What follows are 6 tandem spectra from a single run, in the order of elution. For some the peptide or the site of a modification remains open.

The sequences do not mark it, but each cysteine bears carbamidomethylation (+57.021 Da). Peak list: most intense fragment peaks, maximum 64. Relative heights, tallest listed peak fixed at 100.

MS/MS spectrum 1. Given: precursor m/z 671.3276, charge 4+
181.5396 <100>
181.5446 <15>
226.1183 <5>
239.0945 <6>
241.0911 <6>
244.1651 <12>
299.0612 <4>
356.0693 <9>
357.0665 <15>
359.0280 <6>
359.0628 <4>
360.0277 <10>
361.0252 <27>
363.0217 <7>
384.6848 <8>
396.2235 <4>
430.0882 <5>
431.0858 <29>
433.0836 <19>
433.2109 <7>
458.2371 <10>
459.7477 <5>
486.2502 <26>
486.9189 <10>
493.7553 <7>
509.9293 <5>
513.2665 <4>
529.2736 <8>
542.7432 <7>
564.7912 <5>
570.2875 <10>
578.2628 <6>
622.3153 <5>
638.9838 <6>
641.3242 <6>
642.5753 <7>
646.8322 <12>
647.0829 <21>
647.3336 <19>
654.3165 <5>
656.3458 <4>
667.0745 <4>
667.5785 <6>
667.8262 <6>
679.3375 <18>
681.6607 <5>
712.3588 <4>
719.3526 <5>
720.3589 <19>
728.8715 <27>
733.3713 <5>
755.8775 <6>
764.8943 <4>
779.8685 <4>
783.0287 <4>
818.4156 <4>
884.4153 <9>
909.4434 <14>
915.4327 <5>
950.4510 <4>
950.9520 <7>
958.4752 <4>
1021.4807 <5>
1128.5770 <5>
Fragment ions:
244.1651,y2 +PK
513.2665,y5 +PGD
570.2875,y6 +G
641.3242,y7 +A
712.3588,y8 +A
719.3526,y15^2
909.4434,y19^2
638.9838,y20^3 +P
384.6848,b6^2
433.2109,b7^2 +P
950.4510,b17^2
1021.4807,b19^2 +AA
667.0745,precursor-NH3^4
950.9520,b17^2 M+1
Top candidate: QRQEEPPPGPQ[Deamidated]RPDQSAAAAGPGDPK
How sure: 55%
Alternatives: QRQEEPPPGPQRPDQ[Deamidated]SAAAAGPGDPK [25%]
Protein's organism: Homo sapiens

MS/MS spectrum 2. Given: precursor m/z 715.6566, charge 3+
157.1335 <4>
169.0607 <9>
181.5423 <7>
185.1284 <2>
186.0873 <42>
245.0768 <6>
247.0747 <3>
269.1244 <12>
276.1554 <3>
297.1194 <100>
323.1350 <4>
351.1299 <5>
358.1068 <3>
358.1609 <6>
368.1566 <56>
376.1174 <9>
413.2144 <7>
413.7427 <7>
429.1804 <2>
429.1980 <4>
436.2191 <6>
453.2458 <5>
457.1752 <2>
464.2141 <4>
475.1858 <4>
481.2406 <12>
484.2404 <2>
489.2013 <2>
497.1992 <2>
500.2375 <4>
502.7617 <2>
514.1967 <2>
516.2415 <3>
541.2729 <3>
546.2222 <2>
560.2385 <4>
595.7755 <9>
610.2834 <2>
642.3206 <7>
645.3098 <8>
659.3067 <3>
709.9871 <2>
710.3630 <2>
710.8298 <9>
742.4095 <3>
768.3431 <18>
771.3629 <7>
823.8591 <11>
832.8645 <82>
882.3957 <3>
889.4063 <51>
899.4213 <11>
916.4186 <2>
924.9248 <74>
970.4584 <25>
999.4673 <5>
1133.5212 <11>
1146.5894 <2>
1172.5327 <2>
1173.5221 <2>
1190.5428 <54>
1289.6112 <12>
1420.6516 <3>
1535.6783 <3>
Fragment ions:
276.1554,y2 +EK
413.2144,y3 +H
541.2729,y4 +Q
642.3206,y5 +T
771.3629,y6 +E
899.4213,y7 +Q
970.4584,y8 +A
1133.5212,y9 +Y
1190.5428,y10 +G
595.7755,y10^2
1289.6112,y11 +V
645.3098,y11^2
1420.6516,y12 +M
710.8298,y12^2
1535.6783,y13 +D
768.3431,y13^2
832.8645,y14^2 +E
889.4063,y15^2 +I
924.9248,y16^2 +A
186.0873,b2 +NA
297.1194,b3 +Q[Ammonia-loss]
368.1566,b4 +A
481.2406,b5 +I
610.2834,b6 +E
882.3957,y7-NH3
1172.5327,y10-H2O
1173.5221,y10-NH3
823.8591,y14-H2O^2
916.4186,y16-NH3^2
169.0607,b2-NH3
351.1299,b4-NH3
464.2141,b5-NH3
269.1244,a3
453.2458,a5
709.9871,precursor-NH3^3
157.1335,internal AI-CO
185.1284,internal AI
245.0768,internal ED
247.0747,internal DM
358.1068,internal EDM-H2O
358.1609,internal IED
376.1174,internal EDM
429.1980,internal AIED
475.1858,internal EDMV
489.2013,internal IEDM
Top candidate: NAQ[Ammonia-loss]AIEDMVGYAQETQHEK
How sure: 55%
Alternatives: N[Ammonia-loss]AQAIEDMVGYAQETQHEK [20%]

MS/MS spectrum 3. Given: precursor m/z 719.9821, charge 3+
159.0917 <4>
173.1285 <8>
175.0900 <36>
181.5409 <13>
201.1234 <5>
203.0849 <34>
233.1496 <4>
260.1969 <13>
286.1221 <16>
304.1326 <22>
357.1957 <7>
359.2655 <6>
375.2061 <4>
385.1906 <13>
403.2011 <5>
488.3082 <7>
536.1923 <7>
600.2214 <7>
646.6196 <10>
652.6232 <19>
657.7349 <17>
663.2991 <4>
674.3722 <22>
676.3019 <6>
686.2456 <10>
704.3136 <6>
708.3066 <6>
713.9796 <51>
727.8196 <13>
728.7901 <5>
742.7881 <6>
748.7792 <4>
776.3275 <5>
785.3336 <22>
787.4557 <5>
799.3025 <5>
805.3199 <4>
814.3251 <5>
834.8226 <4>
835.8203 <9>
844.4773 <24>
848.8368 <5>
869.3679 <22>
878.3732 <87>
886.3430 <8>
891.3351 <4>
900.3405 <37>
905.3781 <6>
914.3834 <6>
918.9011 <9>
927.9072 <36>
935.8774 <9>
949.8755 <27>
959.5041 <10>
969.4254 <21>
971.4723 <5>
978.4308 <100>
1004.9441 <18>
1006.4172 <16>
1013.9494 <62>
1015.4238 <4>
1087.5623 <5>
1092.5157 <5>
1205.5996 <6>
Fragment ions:
260.1969,y2 +LK
359.2655,y3 +V
488.3082,y4 +E
674.3722,y6 +GE
787.4557,y7 +I
844.4773,y8 +G
959.5041,y9 +D
1087.5623,y10 +Q
727.8196,y13^2 +E[Cation:Ca]AE
785.3336,y14^2 +D
878.3732,y15^2 +W
927.9072,y16^2 +V
978.4308,y17^2 +T
652.6232,y17^3
1013.9494,y18^2 +A
676.3019,y18^3
203.0849,b2 +MA
304.1326,b3 +T
403.2011,b4 +V
704.3136,b6 +WD
776.3275,y14-H2O^2
869.3679,y15-H2O^2
918.9011,y16-H2O^2
969.4254,y17-H2O^2
1004.9441,y18-H2O^2
286.1221,b3-H2O
385.1906,b4-H2O
175.0900,a2
375.2061,a4
713.9796,precursor-H2O^3
173.1285,internal TV-CO
201.1234,internal TV
159.0917,W immonium
Top candidate: MATVWDEAEQDGIGEEVLK + a calcium ion in place of two protons (+37.947 Da) (site open)
How sure: 90%
Protein's organism: Homo sapiens

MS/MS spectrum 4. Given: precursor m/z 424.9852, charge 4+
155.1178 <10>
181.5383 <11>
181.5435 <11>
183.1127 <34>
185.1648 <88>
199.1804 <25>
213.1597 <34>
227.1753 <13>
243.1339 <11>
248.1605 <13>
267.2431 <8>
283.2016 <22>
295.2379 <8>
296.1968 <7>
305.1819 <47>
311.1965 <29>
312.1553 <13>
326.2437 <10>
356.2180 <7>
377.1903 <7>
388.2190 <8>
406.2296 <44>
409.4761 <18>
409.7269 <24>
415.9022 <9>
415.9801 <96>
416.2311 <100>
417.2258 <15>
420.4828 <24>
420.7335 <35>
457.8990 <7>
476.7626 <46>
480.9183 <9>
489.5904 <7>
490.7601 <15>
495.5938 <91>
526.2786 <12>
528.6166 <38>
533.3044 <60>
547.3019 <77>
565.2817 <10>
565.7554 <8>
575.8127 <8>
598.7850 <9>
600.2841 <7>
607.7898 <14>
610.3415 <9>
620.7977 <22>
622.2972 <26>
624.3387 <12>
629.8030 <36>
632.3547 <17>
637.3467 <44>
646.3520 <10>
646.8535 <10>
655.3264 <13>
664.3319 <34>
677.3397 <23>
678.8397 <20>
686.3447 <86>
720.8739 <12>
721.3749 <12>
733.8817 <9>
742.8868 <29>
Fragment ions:
248.1605,y2 +TK
305.1819,y3 +G
406.2296,y4 +T
629.8030,y11^2
686.3447,y12^2 +L
742.8868,y13^2 +L
213.1597,b2 +LV
326.2437,b3 +L
388.2190,y4-H2O
620.7977,y11-H2O^2
677.3397,y12-H2O^2
733.8817,y13-H2O^2
185.1648,a2
420.4828,precursor-H2O^4
420.7335,precursor-NH3^4
Top candidate: LVLLELNFLPTTGTK + a calcium ion in place of two protons (+37.947 Da) (site open)
How sure: 40%

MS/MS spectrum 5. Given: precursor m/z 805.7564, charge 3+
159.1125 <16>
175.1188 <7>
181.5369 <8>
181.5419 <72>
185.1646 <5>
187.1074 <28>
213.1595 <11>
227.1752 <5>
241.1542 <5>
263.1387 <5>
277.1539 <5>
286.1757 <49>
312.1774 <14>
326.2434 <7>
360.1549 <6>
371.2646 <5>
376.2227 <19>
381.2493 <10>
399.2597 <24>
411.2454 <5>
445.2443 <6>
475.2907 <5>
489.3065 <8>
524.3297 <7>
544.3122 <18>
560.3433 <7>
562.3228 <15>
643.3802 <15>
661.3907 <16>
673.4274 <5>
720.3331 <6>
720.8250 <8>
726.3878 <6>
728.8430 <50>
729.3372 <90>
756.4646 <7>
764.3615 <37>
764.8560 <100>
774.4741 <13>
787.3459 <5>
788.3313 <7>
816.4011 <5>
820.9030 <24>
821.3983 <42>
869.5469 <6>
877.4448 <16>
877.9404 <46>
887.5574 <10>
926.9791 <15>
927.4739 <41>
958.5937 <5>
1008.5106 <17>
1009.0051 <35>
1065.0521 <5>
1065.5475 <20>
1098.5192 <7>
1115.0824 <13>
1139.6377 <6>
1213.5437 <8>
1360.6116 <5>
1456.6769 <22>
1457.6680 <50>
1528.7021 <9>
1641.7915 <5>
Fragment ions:
175.1188,y1 +R
312.1774,y2 +H
411.2454,y3 +V
524.3297,y4 +L
726.3878,y6 +SD
1098.5192,y9 +N[Deamidated]EQ
1213.5437,y10 +D
1360.6116,y11 +F
1457.6680,y12 +P
729.3372,y12^2
1528.7021,y13 +A
764.8560,y13^2
1641.7915,y14 +L
821.3983,y14^2
877.9404,y15^2 +I
927.4739,y16^2 +V
1009.0051,y17^2 +Y
1065.5475,y18^2 +L
1115.0824,y19^2 +V
187.1074,b2 +SV
286.1757,b3 +V
399.2597,b4 +L
562.3228,b5 +Y
661.3907,b6 +V
774.4741,b7 +I
887.5574,b8 +L
958.5937,b9 +A
720.3331,y12-H2O^2
720.8250,y12-NH3^2
381.2493,b4-H2O
544.3122,b5-H2O
643.3802,b6-H2O
756.4646,b7-H2O
869.5469,b8-H2O
159.1125,a2
371.2646,a4
185.1646,internal VL-CO
213.1595,internal VL
227.1752,internal IL
263.1387,internal YV
277.1539,internal LY
326.2434,internal VIL
360.1549,internal PFD
376.2227,internal VLY
475.2907,internal VVLY
489.3065,internal LYVI
Top candidate: SVVLYVILAPFDN[Deamidated]EQSDLVHR
How sure: 60%
Alternatives: SVVLYVILAPFDNEQ[Deamidated]SDLVHR [40%]
Protein's organism: Homo sapiens

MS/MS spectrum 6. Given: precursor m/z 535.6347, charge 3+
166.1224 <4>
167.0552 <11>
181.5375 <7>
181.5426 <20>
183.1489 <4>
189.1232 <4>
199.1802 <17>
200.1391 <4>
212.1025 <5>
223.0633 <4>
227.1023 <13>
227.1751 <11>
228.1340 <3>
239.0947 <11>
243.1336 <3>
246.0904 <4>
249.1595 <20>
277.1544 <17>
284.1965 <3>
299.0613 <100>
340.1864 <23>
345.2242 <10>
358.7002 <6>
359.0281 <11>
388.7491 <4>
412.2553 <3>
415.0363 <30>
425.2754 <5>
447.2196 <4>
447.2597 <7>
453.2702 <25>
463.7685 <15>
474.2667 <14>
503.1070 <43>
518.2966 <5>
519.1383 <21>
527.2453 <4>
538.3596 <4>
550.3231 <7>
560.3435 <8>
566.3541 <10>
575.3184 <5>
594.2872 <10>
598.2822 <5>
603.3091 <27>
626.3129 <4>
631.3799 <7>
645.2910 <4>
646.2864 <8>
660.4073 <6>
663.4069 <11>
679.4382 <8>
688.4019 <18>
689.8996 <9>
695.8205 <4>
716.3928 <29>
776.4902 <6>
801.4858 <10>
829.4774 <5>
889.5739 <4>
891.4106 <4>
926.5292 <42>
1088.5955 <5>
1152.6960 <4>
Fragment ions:
189.1232,y2 +VA
277.1544,b2 +LY
447.2597,b4 +IG
560.3435,b5 +L
631.3799,b6 +A
688.4019,b7 +G
801.4858,b8 +L
1088.5955,b11 +ATD
249.1595,a2
660.4073,a7
Top candidate: LYIGLAGLATDVQTVA
How sure: 90%
Mods: none
Monoisotopic mass: 1603.8821 Da
Bond coverage: 8 of 15
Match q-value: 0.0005
Protein's organism: Homo sapiens

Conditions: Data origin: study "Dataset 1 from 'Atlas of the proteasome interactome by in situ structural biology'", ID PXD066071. The sample originates from Homo sapiens. Conditions of this sample: treatment: in situ SDA crosslinking with UV; fraction: SEC fraction 7. For digestion, trypsin was used. Spectra were acquired on Orbitrap Eclipse.